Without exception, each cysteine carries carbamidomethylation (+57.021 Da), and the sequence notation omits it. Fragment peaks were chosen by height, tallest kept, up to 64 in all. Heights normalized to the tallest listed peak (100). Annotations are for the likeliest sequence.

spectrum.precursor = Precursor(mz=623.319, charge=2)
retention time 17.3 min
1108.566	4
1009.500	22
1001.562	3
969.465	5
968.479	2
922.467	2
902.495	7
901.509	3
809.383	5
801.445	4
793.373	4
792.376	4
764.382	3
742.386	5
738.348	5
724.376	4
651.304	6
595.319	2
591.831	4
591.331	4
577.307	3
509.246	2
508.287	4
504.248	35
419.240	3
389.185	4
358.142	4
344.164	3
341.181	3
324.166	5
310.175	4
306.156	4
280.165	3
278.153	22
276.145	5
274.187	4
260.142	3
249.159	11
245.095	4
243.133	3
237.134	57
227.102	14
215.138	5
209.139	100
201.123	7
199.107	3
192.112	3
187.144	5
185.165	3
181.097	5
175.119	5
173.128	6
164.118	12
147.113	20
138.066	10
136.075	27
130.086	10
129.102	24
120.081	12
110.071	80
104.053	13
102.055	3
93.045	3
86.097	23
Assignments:
147.113: y1
278.153: y2
504.248: y4
738.348: y6
809.383: y7
922.467: y8
1009.500: y9
1108.566: y10
237.134: b2
324.166: b3
508.287: b5
595.319: b6
742.386: b7
968.479: b9
129.102: y1-18
130.086: y1-17
260.142: y2-18
389.185: y3-18
306.156: b3-18
419.240: b4-18
577.307: b6-18
724.376: b7-18
209.139: a2
173.128: internal SI-28
199.107: internal PE-28
201.123: internal SI
227.102: internal PE
358.142: internal PEM
86.097: imm L/I
102.055: imm E
104.053: imm M
110.071: imm H
120.081: imm F
Call: HVSIASFPEMK [99%]
Elemental formula: C56H88N14O16S | Share of listed intensity explained: 75% | Bonds covered: 9 of 10 | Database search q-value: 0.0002 | Source protein: Aminotransferase (Cthe_0363, A3DCC2) | Measured neutral mass: 1244.623 Da | Order not shown by the fragments: P8-E9

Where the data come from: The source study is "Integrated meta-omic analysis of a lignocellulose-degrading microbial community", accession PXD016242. Recorded for this sample: organism: SEM1b microbial consortium (Ruminiclostridium thermocellum, Coprothermobacter proteolyticus, Methanothermobacter thermautotrophicus and others); material: cells from culture; medium: spruce cellulose medium; time: 18 h. The protease here was trypsin. The spectra come from Q Exactive, and fragmentation was by HCD.